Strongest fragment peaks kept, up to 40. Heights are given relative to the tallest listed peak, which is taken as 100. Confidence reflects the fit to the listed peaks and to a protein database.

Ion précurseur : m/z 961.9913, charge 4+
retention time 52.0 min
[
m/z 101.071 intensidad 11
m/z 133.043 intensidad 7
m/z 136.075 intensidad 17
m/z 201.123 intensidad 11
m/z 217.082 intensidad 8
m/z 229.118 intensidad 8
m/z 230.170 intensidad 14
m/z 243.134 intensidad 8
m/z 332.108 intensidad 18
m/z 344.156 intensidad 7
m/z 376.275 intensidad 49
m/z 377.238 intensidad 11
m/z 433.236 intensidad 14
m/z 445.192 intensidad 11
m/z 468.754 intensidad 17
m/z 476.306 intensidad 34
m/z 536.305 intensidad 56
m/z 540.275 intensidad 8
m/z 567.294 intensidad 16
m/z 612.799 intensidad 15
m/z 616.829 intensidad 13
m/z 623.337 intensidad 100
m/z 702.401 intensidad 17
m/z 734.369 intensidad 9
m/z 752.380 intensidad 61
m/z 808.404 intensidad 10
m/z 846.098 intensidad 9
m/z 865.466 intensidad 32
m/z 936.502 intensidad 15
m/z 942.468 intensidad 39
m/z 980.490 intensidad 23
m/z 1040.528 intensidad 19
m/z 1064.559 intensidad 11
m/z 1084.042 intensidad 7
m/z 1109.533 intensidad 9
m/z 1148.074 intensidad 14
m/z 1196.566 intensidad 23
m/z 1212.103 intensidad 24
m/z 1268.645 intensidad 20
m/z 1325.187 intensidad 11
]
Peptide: [TMT6plex]-FVPEYAQC[Carbamidomethyl]VEQFRPVSQQLLSEDLESC[Carbamidomethyl]K[TMT6plex] (confident)
Mods: a TMT 6/10/11-plex tag on the N-terminus, carbamidomethylation on C8, carbamidomethylation on C27 and a TMT 6/10/11-plex tag on K28; Share of listed intensity explained: 90%; Backbone bonds with an ion: 20 of 27; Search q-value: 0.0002; Order not fixed by the main ion series: P3-E4, C8-R13, P14-V15
Assigned peaks: 376.275: y1; 536.305: y2; 623.337: y3; 752.380: y4; 433.236: y5²⁺; 980.490: y6; 1109.533: y7; 1196.566: y8; 377.238: b1; 476.306: b2; 702.401: b4; 865.466: b5; 936.502: b6; 1064.559: b7; 942.468: b13²⁺; 1040.528: b15²⁺; 1084.042: b16²⁺; 1148.074: b17²⁺; 1212.103: b18²⁺; 1268.645: b19²⁺; 1325.187: b20²⁺; 734.369: y4-H2O; 201.123: int(LS); 217.082: int(SE); 229.118: int(VE); 243.134: int(LE); 332.108: int(SED); 344.156: int(SQQ); 445.192: int(LSED); 540.275: int(PVSQQ); 101.071: imm(Q); 133.043: imm(C(cam)); 136.075: imm(Y); 230.170: tag ion

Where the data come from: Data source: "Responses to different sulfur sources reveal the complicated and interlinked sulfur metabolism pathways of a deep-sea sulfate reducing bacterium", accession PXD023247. The biological material was derived from Oceanidesulfovibrio marinus. Peptides were generated by digestion with trypsin. Tandem mass spectra were obtained on Q Exactive Plus by means of HCD fragmentation.